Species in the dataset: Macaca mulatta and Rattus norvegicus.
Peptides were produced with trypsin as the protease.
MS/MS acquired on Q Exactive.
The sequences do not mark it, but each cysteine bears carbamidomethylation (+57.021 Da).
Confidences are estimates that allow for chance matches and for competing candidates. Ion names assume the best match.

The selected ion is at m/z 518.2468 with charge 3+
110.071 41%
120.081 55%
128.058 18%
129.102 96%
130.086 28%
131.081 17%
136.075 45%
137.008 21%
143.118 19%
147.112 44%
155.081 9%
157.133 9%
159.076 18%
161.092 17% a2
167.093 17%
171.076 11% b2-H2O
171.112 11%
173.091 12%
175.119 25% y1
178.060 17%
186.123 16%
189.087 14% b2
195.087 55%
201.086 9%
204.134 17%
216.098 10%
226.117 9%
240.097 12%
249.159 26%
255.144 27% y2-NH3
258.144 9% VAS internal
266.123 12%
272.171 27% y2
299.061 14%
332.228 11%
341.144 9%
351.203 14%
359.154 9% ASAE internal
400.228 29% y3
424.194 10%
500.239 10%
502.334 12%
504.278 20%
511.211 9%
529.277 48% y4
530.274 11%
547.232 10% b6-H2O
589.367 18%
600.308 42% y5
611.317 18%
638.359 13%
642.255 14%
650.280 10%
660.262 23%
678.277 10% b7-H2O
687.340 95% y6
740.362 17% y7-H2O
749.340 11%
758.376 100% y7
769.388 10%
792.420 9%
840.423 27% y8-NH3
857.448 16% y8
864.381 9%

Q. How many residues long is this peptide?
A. Residues: 15.

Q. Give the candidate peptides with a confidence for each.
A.
#1 TSTTSSMVASAEQPR [confident]

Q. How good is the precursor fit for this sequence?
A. The calculated value is m/z 518.2472, and the resulting error is -0.8 ppm.

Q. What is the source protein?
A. Protein phosphatase 1 regulatory inhibitor subunit 2 (PPP1R2, F6T1H7, Macaca mulatta), residues 19 to 33.